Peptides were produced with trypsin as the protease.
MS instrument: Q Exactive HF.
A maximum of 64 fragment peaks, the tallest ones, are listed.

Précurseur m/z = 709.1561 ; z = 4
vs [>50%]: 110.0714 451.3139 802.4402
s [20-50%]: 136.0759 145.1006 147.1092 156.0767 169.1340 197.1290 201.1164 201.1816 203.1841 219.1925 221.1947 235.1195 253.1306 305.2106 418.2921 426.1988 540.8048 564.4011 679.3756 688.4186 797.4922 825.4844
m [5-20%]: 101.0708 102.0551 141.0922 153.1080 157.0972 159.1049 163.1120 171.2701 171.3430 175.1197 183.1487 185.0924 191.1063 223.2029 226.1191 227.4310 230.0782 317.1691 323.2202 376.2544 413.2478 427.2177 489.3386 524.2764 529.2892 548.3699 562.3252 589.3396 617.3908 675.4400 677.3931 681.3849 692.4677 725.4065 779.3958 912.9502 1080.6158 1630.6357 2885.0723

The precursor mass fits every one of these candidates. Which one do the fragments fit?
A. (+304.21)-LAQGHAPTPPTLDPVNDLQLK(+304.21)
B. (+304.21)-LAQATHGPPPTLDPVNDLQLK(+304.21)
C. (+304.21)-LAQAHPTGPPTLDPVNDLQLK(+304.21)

Which one? C, (+304.21)-LAQAHPTGPPTLDPVNDLQLK(+304.21).

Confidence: secure, 99%
Interpreted peaks: 101.07 = Q immonium; 110.07 = H immonium; 305.21 = whole tag; 413.25 = b5(2+); 418.29 = b1; 426.20 = internal-DPVN; 427.22 = internal-PTLD; 451.31 = y1; 489.34 = b2; 540.80 = b8(2+); 564.40 = y2; 589.34 = b9(2+); 617.39 = b3; 675.44 = y3-NH3; 679.38 = b11-H2O(2+); 688.42 = b4; 692.47 = y3; 797.49 = a5; 802.44 = b13(2+); 825.48 = b5; 1080.62 = b8